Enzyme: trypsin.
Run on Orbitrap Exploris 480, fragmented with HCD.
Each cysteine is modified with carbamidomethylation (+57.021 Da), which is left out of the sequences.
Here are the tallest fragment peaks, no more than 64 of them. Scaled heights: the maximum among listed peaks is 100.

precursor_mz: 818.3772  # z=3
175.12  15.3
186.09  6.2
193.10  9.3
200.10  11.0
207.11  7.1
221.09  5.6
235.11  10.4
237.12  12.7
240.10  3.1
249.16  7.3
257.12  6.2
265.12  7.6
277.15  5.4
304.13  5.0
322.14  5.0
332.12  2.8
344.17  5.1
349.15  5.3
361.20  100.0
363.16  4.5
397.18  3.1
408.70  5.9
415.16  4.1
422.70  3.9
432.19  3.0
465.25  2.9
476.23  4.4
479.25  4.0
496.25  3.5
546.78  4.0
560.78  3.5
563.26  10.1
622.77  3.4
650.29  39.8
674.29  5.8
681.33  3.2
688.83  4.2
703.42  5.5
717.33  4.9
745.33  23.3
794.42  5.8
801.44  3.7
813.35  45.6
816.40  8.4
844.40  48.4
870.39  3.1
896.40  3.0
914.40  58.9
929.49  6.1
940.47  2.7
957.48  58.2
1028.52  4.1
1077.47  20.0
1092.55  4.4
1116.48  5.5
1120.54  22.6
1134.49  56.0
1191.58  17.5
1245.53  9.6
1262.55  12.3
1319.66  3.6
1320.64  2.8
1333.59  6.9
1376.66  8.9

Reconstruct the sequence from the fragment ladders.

At charge 3+, a precursor m/z of 818.3772 gives a neutral mass of 2452.110 Da.

From the C-terminus, the y series, with water plus one proton (19.018) as its origin:
y1 175.12: +156.10 = R
y2 361.20: +186.08 = W
y3 476.23: +115.03 = D
y4 563.26: +87.03 = S
y5 650.29: +87.03 = S
y6 813.35: +163.06 = Y
y7 914.40: +101.05 = T
y8 1077.47: +163.07 = Y
y9 1134.49: +57.02 = G
y10 1262.55: +128.06 = Q
y11 1333.59: +71.04 = A
What remains between the final y ion and the whole peptide (MH+)? 1119.53 = an unassigned stretch

b series | from N-terminus | start H+ (1.007):
b2 221.09: +220.08 = a gap consistent with G + Y
b3 349.15: +128.06 = Q
b ion 674.29: +325.14 = an unassigned stretch
b ion 745.33: +71.04 = A
b ion 844.40: +99.07 = V
b ion 957.48: +113.08 = L/I
b ion 1120.54: +163.06 = Y
b ion 1191.58: +71.04 = A
b ion 1376.66: +185.08 = a gap consistent with A + N, or G + Q

Sequence with mass gaps: <220.08>Q<325.14>AVLYAQGYTYSSDWR. Mass does not tell L from I, so L stands for either.

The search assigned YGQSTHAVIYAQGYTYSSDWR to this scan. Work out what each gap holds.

- YG: calculated 220.085, observed 220.08
- STH: calculated 325.139, observed 325.14
Whole peptide: calculated 2452.108 Da, measured 2452.110.

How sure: 99%
Peaks accounted for:
175.12: y1
186.09: internal-GQ
193.10: a2
200.10: internal-AQ
207.11: internal-YA-CO
221.09: b2
235.11: internal-YA
237.12: internal-YT-CO
249.16: internal-IY-CO
257.12: internal-AQG
265.12: internal-YT
277.15: internal-IY
304.13: internal-GYT-H2O
322.14: internal-GYT
332.12: b3-NH3
344.17: y2-NH3
349.15: b3
361.20: y2
397.18: internal-STHA
422.70: b8++
476.23: y3
479.25: b9++
560.78: b10++
563.26: y4
622.77: y10-H2O++
650.29: y5
674.29: b6
688.83: b13++
717.33: a7
745.33: b7
813.35: y6
816.40: a8
844.40: b8
896.40: y7-H2O
914.40: y7
929.49: a9
957.48: b9
1077.47: y8
1092.55: a10
1116.48: y9-H2O
1120.54: b10
1134.49: y9
1191.58: b11
1245.53: y10-NH3
1262.55: y10
1333.59: y11
1376.66: b13